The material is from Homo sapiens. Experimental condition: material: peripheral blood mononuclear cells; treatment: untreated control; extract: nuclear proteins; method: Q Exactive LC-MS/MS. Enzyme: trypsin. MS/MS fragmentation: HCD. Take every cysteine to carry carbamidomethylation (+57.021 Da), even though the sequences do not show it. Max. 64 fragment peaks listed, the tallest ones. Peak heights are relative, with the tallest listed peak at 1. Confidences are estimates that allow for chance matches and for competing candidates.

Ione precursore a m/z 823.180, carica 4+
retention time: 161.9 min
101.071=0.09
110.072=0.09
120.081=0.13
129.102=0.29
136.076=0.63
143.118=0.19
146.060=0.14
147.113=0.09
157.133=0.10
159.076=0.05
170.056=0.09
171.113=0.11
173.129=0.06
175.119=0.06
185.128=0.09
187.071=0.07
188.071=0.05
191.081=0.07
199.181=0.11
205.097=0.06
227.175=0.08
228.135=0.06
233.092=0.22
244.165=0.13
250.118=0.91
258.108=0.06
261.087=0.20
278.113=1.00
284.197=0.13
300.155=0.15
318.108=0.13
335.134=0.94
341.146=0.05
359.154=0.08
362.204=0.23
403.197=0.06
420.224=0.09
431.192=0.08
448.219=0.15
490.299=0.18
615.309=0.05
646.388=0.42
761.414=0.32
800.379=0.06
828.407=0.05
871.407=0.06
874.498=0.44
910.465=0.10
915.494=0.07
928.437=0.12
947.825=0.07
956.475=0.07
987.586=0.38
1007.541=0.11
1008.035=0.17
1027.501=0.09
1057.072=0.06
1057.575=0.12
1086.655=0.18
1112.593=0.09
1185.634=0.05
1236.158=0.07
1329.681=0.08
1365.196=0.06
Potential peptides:
1. NYGILADATEQVGQHKDAYQVILDGVKGGTK isolated at M+1, fairly high, 90%
PTMs: none; Formula: C144H230N40O48; Share of listed intensity explained: 83%; Source protein: Apoptosis inhibitor 5 (API5, Q9BZZ5)
Ions assigned: 147.11 (y(1)); 362.20 (y(4)); 490.30 (y(5)); 646.39 (y(7)); 761.41 (y(8)); 874.50 (y(9)); 987.59 (y(10)); 1086.66 (y(11)); 1007.54 (y(19) 2+); 1057.07 (y(20) 2+); 1185.63 (y(22) 2+); 1236.16 (y(23) 2+); 947.83 (y(27) 3+); 278.11 (b(2)); 335.13 (b(3)); 448.22 (b(4)); 129.10 (y(1)-H2O); 1112.59 (y(21)-NH3 2+); 261.09 (b(2)-NH3); 318.11 (b(3)-NH3); 431.19 (b(4)-NH3); 615.31 (b(6)-NH3); 250.12 (a(2)); 420.22 (a(4)); 143.12 (internal GI-CO); 157.13 (internal LA-CO); 159.08 (internal GT); 171.11 (internal GI); 185.13 (internal LA); 187.07 (internal AD); 199.18 (internal IL-CO); 227.18 (internal IL); 228.14 (internal QV); 258.11 (internal EQ); 284.20 (internal GIL); 300.16 (internal LAD); 341.15 (internal TEQ-H2O); 359.15 (internal TEQ); 101.07 (immonium Q); 110.07 (immonium H); 136.08 (immonium Y); 1008.04 (y(19) 2+ isotope); 1057.58 (y(20) 2+ isotope)